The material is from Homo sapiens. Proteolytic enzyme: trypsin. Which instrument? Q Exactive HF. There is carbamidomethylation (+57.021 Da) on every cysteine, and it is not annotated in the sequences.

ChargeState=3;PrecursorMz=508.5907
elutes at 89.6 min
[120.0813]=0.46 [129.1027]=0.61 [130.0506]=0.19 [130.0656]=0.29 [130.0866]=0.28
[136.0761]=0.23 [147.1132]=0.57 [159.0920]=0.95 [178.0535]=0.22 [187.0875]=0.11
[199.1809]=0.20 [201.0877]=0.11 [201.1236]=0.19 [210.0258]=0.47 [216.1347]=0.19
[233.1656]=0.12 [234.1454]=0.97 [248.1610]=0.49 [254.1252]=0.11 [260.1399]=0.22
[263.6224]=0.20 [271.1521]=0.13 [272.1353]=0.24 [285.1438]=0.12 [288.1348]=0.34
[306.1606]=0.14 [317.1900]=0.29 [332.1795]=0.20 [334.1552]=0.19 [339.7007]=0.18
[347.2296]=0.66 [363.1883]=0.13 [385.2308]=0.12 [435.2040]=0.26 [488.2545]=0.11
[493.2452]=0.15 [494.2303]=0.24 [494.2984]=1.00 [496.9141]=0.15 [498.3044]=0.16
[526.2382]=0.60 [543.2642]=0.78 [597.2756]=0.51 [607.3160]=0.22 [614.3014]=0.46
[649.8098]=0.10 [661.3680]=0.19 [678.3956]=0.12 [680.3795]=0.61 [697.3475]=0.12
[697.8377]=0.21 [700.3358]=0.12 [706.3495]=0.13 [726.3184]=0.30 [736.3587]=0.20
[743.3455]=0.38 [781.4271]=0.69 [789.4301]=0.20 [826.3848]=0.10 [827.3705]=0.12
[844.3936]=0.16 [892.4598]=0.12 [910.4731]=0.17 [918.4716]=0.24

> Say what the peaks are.
- 147.11: y1
- 234.15: y2
- 347.23: y3
- 494.30: y4
- 680.38: y5
- 781.43: y6
- 910.47: y7
- 271.15: b2
- 543.26: b4
- 272.14: b4 2+
- 614.30: b5
- 743.35: b6
- 844.39: b7
- 129.10: y1-H2O
- 130.09: y1-NH3
- 216.13: y2-H2O
- 332.18: y5-NH3 2+
- 892.46: y7-H2O
- 254.13: b2-NH3
- 526.24: b4-NH3
- 263.62: b4-NH3 2+
- 597.28: b5-NH3
- 726.32: b6-NH3
- 826.38: b7-H2O
- 827.37: b7-NH3
- 201.09: AE internal
- 201.12: LS internal
- 260.14: TW-CO internal
- 288.13: TW internal
- 306.16: WF-CO internal
- 334.16: WF internal
- 435.20: TWF internal
- 120.08: imm. F
- 159.09: imm. W

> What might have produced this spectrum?
NRR[+0.9840]DAETWFLSK, 98%

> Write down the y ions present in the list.
y1, y2, y3, y4, y5, y6 and y7.

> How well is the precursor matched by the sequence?
Calculated m/z 508.5916 implies an error of -1.7 ppm.

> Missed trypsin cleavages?
No cut occurred after R2, so the count is 1.

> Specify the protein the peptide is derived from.
Keratin, type I cytoskeletal 16 (KRT16, P08779), residues 300 to 311.